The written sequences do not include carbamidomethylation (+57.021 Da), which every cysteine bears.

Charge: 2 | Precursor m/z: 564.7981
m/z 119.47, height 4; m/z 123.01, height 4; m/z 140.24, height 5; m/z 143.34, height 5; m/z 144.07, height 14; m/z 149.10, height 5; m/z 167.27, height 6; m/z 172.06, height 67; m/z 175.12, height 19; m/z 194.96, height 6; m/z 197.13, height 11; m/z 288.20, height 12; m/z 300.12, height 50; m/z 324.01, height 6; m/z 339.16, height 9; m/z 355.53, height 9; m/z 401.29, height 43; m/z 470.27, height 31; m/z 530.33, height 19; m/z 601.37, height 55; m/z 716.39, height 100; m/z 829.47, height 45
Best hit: [+42.0106]-EQLDAELLR
Match confidence: almost certain, 99%
Next best: none in contention
Modified residues: acetylation on the N-terminus | Molecular formula: C48H81N13O18 | Monoisotopic mass: 1127.5823 Da | Error: -0.5 ppm | Share of listed intensity explained: 86% | Protein match: DNA-directed RNA polymerase I subunit RPA43 (POLR1F, Q3B726) | Location: 73-81 | Protein's organism: Homo sapiens | Neutral mass: 1127.582 Da
Peak labels: 144.07 (a1), 172.06 (b1), 175.12 (y1), 288.20 (y2), 300.12 (b2), 401.29 (y3), 470.27 (y8-18^2), 530.33 (y4), 601.37 (y5), 716.39 (y6), 829.47 (y7)

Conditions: Organism of origin: Homo sapiens. Proteins were cut into peptides with trypsin. Frag. method: HCD.